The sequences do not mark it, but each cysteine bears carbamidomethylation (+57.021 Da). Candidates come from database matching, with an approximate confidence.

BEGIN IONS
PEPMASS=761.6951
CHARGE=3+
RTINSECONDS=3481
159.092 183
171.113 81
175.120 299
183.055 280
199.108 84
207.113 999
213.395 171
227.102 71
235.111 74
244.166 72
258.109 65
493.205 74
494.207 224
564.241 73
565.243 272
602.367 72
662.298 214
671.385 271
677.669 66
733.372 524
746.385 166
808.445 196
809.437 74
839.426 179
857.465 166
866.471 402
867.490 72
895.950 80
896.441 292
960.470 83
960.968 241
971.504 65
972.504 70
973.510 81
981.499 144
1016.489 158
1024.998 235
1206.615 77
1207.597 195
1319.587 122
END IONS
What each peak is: 159.092 -> imm. W | 175.120 -> y(1) | 199.108 -> int PE-CO | 207.113 -> a(2) | 227.102 -> int PE | 235.111 -> b(2) | 258.109 -> int QE | 602.367 -> y(5) | 746.385 -> y(12)++ | 839.426 -> y(13)++ | 866.471 -> y(7) | 896.441 -> y(14)++ | 960.968 -> y(15)++ | 981.499 -> y(8) | 1016.489 -> y(16)-NH3++ | 1024.998 -> y(16)++ | 1207.597 -> y(10)
Shortlist:
  SFQENWQRPEN[Deamidated]TYQSVIR 98%
PTMs: deamidation on N11; Molecular formula: C100H147N29O33; Error: -3.6 ppm; Intensity explained: 53%; Cleavages seen: 10 of 17; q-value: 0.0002; Neutral mass: 2282.063 Da; Residues the ladder does not order: S1-F2, Q7-R8, P9-E10, T12-Y13, Q14-I17

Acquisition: The sample was sourced from Dreissena polymorpha. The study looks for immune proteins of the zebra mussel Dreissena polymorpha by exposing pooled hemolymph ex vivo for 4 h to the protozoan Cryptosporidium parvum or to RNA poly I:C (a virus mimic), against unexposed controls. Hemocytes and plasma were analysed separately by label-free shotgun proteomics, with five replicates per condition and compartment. The enzyme used for digestion was trypsin. Spectrometer: Q Exactive HF.